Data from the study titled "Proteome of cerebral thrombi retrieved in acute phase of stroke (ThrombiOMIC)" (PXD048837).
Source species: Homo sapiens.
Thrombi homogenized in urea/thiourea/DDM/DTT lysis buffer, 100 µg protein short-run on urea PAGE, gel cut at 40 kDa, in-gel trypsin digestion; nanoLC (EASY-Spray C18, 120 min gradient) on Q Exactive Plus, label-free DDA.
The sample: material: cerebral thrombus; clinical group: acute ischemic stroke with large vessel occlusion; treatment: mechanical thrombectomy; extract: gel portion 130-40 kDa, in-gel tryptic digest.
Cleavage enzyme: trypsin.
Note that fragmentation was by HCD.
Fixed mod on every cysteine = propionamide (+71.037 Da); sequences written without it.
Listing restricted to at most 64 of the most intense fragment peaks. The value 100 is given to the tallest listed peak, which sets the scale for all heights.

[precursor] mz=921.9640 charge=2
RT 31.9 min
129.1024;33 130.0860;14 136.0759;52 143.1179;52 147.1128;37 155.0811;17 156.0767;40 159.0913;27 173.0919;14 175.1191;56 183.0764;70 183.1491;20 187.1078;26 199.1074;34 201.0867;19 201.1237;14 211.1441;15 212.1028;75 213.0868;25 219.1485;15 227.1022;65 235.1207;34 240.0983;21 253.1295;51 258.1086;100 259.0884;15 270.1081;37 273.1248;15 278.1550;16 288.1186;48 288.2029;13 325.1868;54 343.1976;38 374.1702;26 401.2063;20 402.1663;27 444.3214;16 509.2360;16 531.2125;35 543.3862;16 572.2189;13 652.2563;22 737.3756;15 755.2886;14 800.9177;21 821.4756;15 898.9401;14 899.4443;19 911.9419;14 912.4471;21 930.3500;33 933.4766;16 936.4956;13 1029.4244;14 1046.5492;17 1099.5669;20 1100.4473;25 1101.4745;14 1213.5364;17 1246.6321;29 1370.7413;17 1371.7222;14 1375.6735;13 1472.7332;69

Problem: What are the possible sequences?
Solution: EAGIPEFYDYDVALIK
Confidence: 0.99
Next best: none in contention

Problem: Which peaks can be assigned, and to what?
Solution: 129.1024 -> y1-H2O; 130.0860 -> y1-NH3; 136.0759 -> Imm-Y; 147.1128 -> y1; 173.0919 -> a2; 183.0764 -> b2-H2O; 201.0867 -> b2; 240.0983 -> b3-H2O; 258.1086 -> b3; 374.1702 -> PEF internal; 444.3214 -> y4; 543.3862 -> y5; 652.2563 -> PEFYD internal; 821.4756 -> y7; 936.4956 -> y8; 1099.5669 -> y9; 1246.6321 -> y10; 1375.6735 -> y11; 1472.7332 -> y12

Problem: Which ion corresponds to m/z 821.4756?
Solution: Identity of m/z 821.4756: y7 - the last 7 residues (YDVALIK), charge 1+.

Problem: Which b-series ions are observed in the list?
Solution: b2 and b3.